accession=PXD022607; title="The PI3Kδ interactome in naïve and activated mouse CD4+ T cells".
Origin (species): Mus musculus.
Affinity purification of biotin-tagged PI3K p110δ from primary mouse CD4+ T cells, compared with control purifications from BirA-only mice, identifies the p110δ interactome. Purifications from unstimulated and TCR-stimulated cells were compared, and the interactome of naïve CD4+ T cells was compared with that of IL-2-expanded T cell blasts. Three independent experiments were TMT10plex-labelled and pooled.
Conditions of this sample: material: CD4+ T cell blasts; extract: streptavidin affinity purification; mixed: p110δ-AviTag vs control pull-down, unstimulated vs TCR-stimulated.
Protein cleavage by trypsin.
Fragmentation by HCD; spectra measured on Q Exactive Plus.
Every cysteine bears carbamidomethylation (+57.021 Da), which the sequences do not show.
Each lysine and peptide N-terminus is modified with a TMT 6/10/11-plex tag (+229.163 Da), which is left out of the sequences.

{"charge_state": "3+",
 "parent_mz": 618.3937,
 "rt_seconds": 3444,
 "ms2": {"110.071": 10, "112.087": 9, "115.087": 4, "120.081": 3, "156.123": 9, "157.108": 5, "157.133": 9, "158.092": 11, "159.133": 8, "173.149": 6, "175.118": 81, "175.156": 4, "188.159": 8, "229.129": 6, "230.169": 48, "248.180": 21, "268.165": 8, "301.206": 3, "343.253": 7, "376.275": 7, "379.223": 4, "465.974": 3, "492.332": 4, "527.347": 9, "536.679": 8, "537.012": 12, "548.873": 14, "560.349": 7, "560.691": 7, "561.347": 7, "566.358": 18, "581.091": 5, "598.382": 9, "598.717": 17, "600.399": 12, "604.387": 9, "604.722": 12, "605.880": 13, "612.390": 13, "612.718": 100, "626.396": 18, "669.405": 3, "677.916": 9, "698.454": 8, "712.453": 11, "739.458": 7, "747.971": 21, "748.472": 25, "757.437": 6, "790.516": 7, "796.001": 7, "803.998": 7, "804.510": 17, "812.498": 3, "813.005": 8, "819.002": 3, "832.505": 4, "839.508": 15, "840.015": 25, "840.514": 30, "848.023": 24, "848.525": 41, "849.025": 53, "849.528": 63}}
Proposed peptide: LREELKPVALAR [very high]
Modified residues: only the fixed ones; Elemental formula: C78[13C]8H151N21[15N]2O21; Mass error: -3.8 ppm; Share of listed intensity explained: 49%; Species: Mus musculus; Neutral mass: 1852.159 Da
Ion assignments:
parent-NH3^3	612.72
y1	175.12
cleaved tag	230.17
b9^2 iso1	748.47
b9^2	747.97
y6	626.40
b10^2	804.51
y8^2	548.87
parent-H2O^3	612.39
b6-NH3^2	605.88
a3	600.40
y1-NH3	158.09
b8^2	712.45
y9-H2O^2	604.39
imm(R-NH3)	112.09
y10^2	677.92
PVA internal	268.17
b9-NH3^2	739.46
b10-NH3^2	796.00
b1	343.25
b4	757.44
y2-NH3	229.13
y1-H2O	157.11
y7^2	492.33
b4^2	379.22
y10-NH3^2	669.41